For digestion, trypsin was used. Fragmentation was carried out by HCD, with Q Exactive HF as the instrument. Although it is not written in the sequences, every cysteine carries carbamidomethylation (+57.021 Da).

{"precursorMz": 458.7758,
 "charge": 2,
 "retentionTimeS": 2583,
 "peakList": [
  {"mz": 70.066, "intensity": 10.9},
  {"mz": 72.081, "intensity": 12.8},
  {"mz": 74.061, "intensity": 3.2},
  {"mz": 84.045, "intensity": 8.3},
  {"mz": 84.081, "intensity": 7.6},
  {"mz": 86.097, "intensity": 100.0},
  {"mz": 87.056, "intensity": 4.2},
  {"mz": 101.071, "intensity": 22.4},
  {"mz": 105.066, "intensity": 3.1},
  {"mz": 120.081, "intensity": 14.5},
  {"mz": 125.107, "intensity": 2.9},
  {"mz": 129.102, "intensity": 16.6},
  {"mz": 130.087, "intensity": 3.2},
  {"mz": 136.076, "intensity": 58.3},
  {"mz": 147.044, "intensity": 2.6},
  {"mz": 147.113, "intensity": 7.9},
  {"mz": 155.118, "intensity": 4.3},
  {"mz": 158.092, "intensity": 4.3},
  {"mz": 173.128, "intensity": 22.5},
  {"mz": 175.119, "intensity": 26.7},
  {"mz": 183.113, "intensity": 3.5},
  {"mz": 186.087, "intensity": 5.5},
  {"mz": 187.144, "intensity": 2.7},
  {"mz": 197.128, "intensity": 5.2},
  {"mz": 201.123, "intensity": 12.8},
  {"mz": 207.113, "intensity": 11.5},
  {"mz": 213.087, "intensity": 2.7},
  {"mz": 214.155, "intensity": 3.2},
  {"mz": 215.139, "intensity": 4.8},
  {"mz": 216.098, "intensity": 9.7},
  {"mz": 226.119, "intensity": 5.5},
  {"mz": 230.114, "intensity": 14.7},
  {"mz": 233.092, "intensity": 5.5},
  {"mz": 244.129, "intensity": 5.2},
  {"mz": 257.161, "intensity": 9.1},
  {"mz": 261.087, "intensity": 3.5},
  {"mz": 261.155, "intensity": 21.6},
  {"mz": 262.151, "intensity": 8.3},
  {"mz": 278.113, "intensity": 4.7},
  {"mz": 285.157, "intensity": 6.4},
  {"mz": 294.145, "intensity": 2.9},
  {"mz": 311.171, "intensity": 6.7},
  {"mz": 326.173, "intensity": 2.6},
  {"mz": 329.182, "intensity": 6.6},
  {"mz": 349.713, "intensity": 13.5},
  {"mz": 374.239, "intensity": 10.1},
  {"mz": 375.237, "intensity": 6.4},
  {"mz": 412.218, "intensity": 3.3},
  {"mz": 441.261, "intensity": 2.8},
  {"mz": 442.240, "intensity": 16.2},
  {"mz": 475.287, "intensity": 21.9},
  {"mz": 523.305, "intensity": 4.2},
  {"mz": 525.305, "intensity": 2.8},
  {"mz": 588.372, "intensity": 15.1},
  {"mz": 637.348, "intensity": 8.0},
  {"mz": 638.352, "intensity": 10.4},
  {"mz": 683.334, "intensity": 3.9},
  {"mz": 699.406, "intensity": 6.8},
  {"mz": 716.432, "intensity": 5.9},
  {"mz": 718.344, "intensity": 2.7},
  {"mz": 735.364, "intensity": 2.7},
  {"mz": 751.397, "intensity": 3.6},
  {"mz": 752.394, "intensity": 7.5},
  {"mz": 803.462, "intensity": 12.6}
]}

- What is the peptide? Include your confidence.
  {"LSQITLNK": "99%"}

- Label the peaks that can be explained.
  T immonium = 74.061; Q-NH3 immonium = 84.045; K-NH3 immonium = 84.081; L/I immonium = 86.097; N immonium = 87.056; Q immonium = 101.071; y1-H2O = 129.102; y1-NH3 = 130.087; y1 = 147.113; a2 = 173.128; b2-H2O = 183.113; internal IT-CO = 187.144; internal IT-H2O = 197.128; b2 = 201.123; internal IT = 215.139; internal SQ = 216.098; y2-NH3 = 244.129; y2 = 261.155; b3-H2O = 311.171; b3 = 329.182; y6-H2O 2+ = 349.713; y3 = 374.239; y4 = 475.287; b5-H2O = 525.305; y5 = 588.372; y6-NH3 = 699.406; y6 = 716.432; y7 = 803.462

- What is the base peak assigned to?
  mz=86.097; ion=L/I immonium; description=the immonium ion of leucine or isoleucine

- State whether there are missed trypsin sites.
  There are none.